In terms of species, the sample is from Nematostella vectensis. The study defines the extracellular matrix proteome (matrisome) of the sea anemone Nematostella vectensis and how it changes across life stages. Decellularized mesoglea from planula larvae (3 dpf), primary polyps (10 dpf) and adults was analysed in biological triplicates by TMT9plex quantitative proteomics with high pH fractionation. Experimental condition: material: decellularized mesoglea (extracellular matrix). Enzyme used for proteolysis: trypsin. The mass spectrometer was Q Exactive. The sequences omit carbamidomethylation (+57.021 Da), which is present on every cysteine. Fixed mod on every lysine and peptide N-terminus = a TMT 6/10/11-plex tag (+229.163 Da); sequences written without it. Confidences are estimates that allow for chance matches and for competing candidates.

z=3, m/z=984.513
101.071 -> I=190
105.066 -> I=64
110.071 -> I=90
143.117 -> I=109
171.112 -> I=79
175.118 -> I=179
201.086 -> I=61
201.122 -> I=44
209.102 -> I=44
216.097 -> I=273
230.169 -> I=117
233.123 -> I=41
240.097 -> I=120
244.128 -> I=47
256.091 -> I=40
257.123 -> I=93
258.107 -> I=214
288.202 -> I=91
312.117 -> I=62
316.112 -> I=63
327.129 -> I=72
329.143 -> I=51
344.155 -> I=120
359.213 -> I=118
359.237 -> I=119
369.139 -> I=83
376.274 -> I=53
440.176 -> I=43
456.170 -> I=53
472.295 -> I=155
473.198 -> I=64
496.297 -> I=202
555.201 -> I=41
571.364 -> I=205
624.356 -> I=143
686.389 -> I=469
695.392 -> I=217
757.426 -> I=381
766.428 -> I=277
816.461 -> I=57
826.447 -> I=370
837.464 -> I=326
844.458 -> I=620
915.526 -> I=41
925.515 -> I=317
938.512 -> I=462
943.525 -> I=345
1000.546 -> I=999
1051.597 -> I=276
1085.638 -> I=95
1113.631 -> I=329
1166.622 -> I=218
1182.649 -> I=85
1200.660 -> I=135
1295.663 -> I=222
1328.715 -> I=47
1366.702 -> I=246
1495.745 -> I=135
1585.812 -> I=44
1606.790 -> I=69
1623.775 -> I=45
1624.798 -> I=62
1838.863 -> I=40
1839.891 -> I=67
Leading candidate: ELVDASVGISQQEAEDLTAAAQHALR
Est. probability: 0.99
PTMs: only the fixed ones | Matched intensity: 92% | Protein's organism: Nematostella vectensis | Neutral mass: 2950.517 Da | Residues the ladder does not order: none
Assigned peaks:
immonium Q: 101.071
immonium H: 110.071
int(GI-CO): 143.117
int(GI): 171.112
y1+: 175.118
int(EA): 201.086
int(IS): 201.122
int(HA): 209.102
int(SQ): 216.097
cleaved tag: 230.169
int(QE-H2O): 240.097
int(SVG): 244.128
int(QQ): 257.123
int(QE): 258.107
y2+: 288.202
int(AED): 316.112
int(QEA): 329.143
int(SQQ): 344.155
b1+: 359.213
y3+: 359.237
b2+: 472.295
int(SQQE): 473.198
y4+: 496.297
b3+: 571.364
y5+: 624.356
b4+: 686.389
y6+: 695.392
b5+: 757.426
y7+: 766.428
a6+: 816.461
b6-H2O+: 826.447
y8+: 837.464
b6+: 844.458
a7+: 915.526
b7-H2O+: 925.515
y9+: 938.512
b7+: 943.525
b8+: 1000.546
y10+: 1051.597
a9+: 1085.638
b9+: 1113.631
y11+: 1166.622
b10-H2O+: 1182.649
b10+: 1200.660
y12+: 1295.663
b11+: 1328.715
y13+: 1366.702
y14+: 1495.745
b13+: 1585.812